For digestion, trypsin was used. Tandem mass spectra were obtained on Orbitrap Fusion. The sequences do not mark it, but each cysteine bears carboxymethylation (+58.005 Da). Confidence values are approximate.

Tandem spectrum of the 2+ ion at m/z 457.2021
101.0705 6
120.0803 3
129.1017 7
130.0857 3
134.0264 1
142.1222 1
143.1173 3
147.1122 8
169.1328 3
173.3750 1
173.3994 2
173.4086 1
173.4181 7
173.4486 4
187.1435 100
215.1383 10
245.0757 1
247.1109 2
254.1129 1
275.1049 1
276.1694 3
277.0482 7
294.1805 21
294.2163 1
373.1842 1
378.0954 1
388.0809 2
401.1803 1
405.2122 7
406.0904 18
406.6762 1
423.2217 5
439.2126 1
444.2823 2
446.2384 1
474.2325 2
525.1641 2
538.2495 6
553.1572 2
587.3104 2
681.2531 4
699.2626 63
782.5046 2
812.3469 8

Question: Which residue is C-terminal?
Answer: Lysine, K.

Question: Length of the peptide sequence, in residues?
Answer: Number of residues: 7.

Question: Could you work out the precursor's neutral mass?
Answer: Subtract 1.00728 from the m/z and multiply the result by 2: 912.390 Da.

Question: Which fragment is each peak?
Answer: {"147.1122": "y1", "294.1805": "y2", "423.2217": "y3", "538.2495": "y4", "699.2626": "y5", "812.3469": "y6", "406.6762": "y6++", "215.1383": "b2", "129.1017": "y1-H2O", "130.0857": "y1-NH3", "276.1694": "y2-H2O", "405.2122": "y3-H2O", "681.2531": "y5-H2O", "187.1435": "a2", "245.0757": "int DE", "247.1109": "int LC-CO", "275.1049": "int LC", "277.0482": "int CD", "388.0809": "int CDE-H2O", "406.0904": "int CDE", "553.1572": "int CDEF", "120.0803": "immonium F"}

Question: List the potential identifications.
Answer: TLCDEFK
Confidence: 99%

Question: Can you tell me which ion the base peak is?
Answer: m/z 187.1435 is assigned as a2, that is, the first 2 residues (TL), charge 1+, minus CO.

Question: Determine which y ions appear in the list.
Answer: y1, y2, y3, y4, y5 and y6.

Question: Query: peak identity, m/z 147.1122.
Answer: You are looking at y1 at m/z 147.1122, which corresponds to the last residue (K), charge 1+.

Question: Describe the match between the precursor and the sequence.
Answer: theoretical_mz=457.2022; error=-0.3 ppm.